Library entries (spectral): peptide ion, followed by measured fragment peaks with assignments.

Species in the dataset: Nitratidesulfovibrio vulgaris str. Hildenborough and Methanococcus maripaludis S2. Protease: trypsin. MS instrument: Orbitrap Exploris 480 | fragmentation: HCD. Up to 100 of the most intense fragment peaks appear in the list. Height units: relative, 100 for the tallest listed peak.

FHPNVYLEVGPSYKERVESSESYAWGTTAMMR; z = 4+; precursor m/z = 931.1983
110.0716:8 = H immonium
120.0812:3 = F immonium
127.4366:3
127.4736:3
129.1027:7
136.0762:11 = Y immonium
159.0924:19 = W immonium
166.0618:14
175.1199:5 = y1
212.1001:8
257.1409:20 = a2
268.1093:27
285.1359:100 = b2
311.1727:10 = internal PNV
436.2297:3 = b7^2
437.1995:4 = y3
446.2404:3
468.2150:3 = y8-H2O^2
468.7111:6 = y8-NH3^2
474.2384:6 = internal PNVY
477.2195:5 = y8^2
500.7509:3 = b8^2
508.2391:6 = y4
587.3235:5 = internal PNVYL
595.2999:4 = b5
609.2862:10 = y5
710.3371:14 = y6
716.3660:9 = internal PNVYLE
749.3399:3 = y7-H2O
758.3676:5 = b6
767.3572:57 = y7
807.3796:3
815.4348:6
817.4064:3
835.8979:3 = y29^4
840.0896:3
845.7480:3 = b22^3
871.4468:6 = b7
893.4580:5
894.4394:3
900.4285:5
908.7717:3
922.4682:6
922.9545:3
923.7770:3 = b24^3
926.1049:3
927.1871:3
927.4436:4
953.4390:33 = y8
976.4781:3
1000.4935:11 = b8
1024.4768:16 = y9
1046.4908:3
1072.5481:3
1075.5442:5
1076.0165:3
1082.5553:3
1083.0375:4
1099.5563:7 = b9
1100.5651:8 = b9 M+1
1110.5333:3
1114.5276:3
1117.5420:3
1125.0822:4
1125.5692:4
1140.5364:4
1146.5416:48 = y30^3
1156.5917:5 = b10
1157.5781:3
1165.0995:5
1187.5459:3 = y10
1193.5760:3
1194.0969:3
1198.5830:3
1207.5787:4
1208.0951:6
1243.1078:10
1244.5885:3
1245.6228:3
1259.5924:3 = b22-NH3^2
1267.6171:3
1268.1202:5 = b22^2
1274.5765:4 = y11
1283.6097:12 = y22^2
1284.0955:15
1302.6522:4
1303.6091:4 = y23-NH3^2
1312.1021:22 = y23^2
1322.6448:3 = b12-H2O
1336.1857:5
1336.6422:4
1349.7065:4
1350.1410:5
1361.6372:9 = y24^2
1385.1626:11 = b24^2
1426.1569:7 = y25^2
1482.6948:4 = y26^2
1483.2004:9 = y26^2 M+1
1564.2310:4 = y27^2
1614.7560:2
Confidence: confident, 99%

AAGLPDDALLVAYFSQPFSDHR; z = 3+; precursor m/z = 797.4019
101.0713:10 = Q immonium
102.0551:10
104.0526:11
115.0862:14 = a2
120.0817:33 = F immonium
129.1030:37
136.0760:43 = Y immonium
143.0817:26 = b2
143.1184:29
157.1342:35
159.0912:10
171.1129:12
175.1185:17 = y1
185.1296:47
185.1643:17
199.1817:27
200.1040:100 = b3
201.0865:12
201.1243:11
213.1595:18
215.1385:15
227.1750:17
229.1172:21
240.1355:9
243.1339:16
285.1932:51
300.1568:29 = internal DAL
312.1808:42 = y2
314.1725:58
315.1717:13
328.1117:18
342.2017:10
356.2182:9
371.2279:9
379.6835:12 = y6^2
399.1544:25 = internal PDDA
399.2593:11
413.2366:15
427.2520:22
428.2606:10
484.2355:15
512.2350:31 = internal PDDAL
514.2298:9 = y4
540.3383:9
597.3235:13
625.3198:39 = internal PDDALL
693.6780:10
696.3738:10
724.3858:30
758.3628:84 = y6
777.3920:9
787.0529:20
787.3973:24
787.7185:11
795.4294:31
883.8109:9
886.4124:17 = y7
888.0038:11
921.4919:12
937.0029:11
944.4819:11
945.5148:26
946.4977:12
954.4918:12
958.4810:10
959.1797:9
973.4611:38 = y8
974.4493:9
986.5356:16
994.5267:13
995.0347:18
995.5605:26
1002.2258:9
1025.9154:10
1039.5078:45 = y18^2
1040.4908:14
1044.5732:18
1045.0594:19
1046.5315:9
1071.5870:9
1080.0846:14
1080.6011:11
1081.5405:12
1082.0732:26
1082.5333:14
1115.0934:17
1120.5219:37 = y9
1123.6359:39
1173.1393:10
1174.1383:14
1208.6661:11
1209.1768:25
1273.6866:23
1283.5948:37 = y10
1284.5632:16
1323.2189:9
1354.6267:67 = y11
1453.6954:36 = y12
1454.6693:18
1566.7576:14 = y13
Confidence: confident, 99%

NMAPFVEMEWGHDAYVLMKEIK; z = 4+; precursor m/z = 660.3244
102.0556:7 = E immonium
104.0533:17 = M immonium
110.0721:11 = H immonium
120.0812:36 = F immonium
129.0667:6
129.1027:27 = y1-H2O
130.0871:7 = y1-NH3
136.0760:13 = Y immonium
141.1028:17 = internal AP-CO
147.1134:16 = y1
153.0670:8
159.0925:9 = W immonium
169.0977:12 = internal AP
170.0932:64
175.1204:5
187.0888:6
201.1245:5 = internal VE-CO
217.1347:64 = internal PF-CO
218.0969:61 = a2
219.1502:27 = internal FV-CO
229.0652:19 = b2-NH3
229.1193:6 = internal VE
241.0668:6
245.1298:59 = internal PF
246.0920:100 = b2
247.1450:9 = internal FV
258.0919:13
260.1413:39
260.1966:21 = y2
272.1725:7
282.0928:6
283.0763:9
288.1350:24
299.1188:6 = b3-H2O
300.1021:18 = b3-NH3
316.1653:11 = internal APF
317.1293:60 = b3
344.1999:17 = internal PFV
371.2324:8 = y3-H2O
376.1890:5 = internal FVE
389.2430:10 = y3
473.2408:14 = internal PFVE
492.2964:8
502.2748:6 = internal LMKE
517.2070:7
517.3385:14 = y4
578.9763:40
581.2882:19 = y19^4
581.5416:16 = y19^4 M+1
593.3464:28
602.3188:5
614.7642:11
615.2554:5
648.3824:17 = y5
650.2780:18
673.8654:13 = y11^2
688.3329:7
692.4127:34
693.3354:6 = y17^3
702.3738:18 = y12^2
731.8173:8
732.3179:10
742.7075:7
761.4642:23 = y6
774.7214:52 = y19^3
781.8538:6
795.4169:23 = y13^2
798.4025:6 = y20^3
798.7365:10 = y20^3 M+1
805.5012:14
819.4362:8
822.3848:5
845.5178:5
848.9951:12
850.9306:7 = y14-H2O^2
851.4216:7 = y14-NH3^2
858.9640:5
859.9337:17 = y14^2
860.4177:9
860.5262:11 = y7
867.9637:61
876.4789:5
909.9196:10
920.5243:22
925.4584:30 = y15^2
941.4937:6
980.9799:15 = y16-H2O^2
984.4409:7
989.9797:52 = y16^2
1017.5350:5
1023.5955:10 = y8
1032.4847:7
1034.5685:86
1039.5171:68 = y17^2
1040.9948:11
1094.6387:14 = y9
1113.0518:43 = y18^2
1202.5634:7
1209.6593:19 = y10
1403.7596:8 = y12
Confidence: confident, 99%